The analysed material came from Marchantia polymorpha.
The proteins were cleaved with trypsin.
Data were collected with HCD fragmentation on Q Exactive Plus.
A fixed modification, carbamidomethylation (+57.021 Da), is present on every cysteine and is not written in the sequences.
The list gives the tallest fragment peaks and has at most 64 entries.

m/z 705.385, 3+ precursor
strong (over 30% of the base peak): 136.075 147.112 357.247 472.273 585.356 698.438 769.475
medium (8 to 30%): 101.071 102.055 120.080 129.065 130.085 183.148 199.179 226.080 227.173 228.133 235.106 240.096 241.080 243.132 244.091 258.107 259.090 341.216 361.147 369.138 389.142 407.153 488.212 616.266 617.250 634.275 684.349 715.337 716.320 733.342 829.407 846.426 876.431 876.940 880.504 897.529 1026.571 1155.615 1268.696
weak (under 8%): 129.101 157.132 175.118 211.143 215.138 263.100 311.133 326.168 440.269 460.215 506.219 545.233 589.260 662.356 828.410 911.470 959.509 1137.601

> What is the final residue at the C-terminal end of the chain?
K, lysine.

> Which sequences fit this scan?
ENYVGAVLLEEQAILDPIK
Match probability: 99%

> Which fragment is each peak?
imm(Q) 101.071
a1 102.055
int. GA 129.065
y1-H2O 129.101
y1-NH3 130.085
imm(Y) 136.075
y1 147.112
int. PI-CO 183.148
int. LL-CO 199.179
int. PI 211.143
int. LE-CO 215.138
b2-H2O 226.080
int. LL 227.173
int. VGA 228.133
int. EQ-H2O 240.096
int. EE-H2O 241.080
int. LE 243.132
b2 244.091
int. EQ 258.107
int. EE 259.090
int. LDP 326.168
int. GAVL 341.216
y3 357.247
b3-H2O 389.142
b3 407.153
y8-H2O++ 440.269
y4 472.273
b4-H2O 488.212
b4 506.219
b5-H2O 545.233
y5 585.356
b6-H2O 616.266
b6-NH3 617.250
b6 634.275
y6 698.438
b7-H2O 715.337
b7-NH3 716.320
b7 733.342
y7 769.475
b8-H2O 828.410
b8-NH3 829.407
b8 846.426
y8-NH3 880.504
y8 897.529
b9 959.509
y9 1026.571
y10-H2O 1137.601
y10 1155.615
y11 1268.696

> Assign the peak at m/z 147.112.
Ion: y1. m/z: 147.112. Corresponds to the last residue (K), charge 1+.

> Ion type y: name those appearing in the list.
y1, y3, y4, y5, y6, y7, y8, y9, y10 and y11.

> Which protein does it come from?
NAD(P)H-hydrate epimerase (Mp_1g29150, A0AAF6AVG2), residues 387 to 405; number of other genes with the same peptide: 1.

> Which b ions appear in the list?
b2, b3, b4, b6, b7, b8 and b9.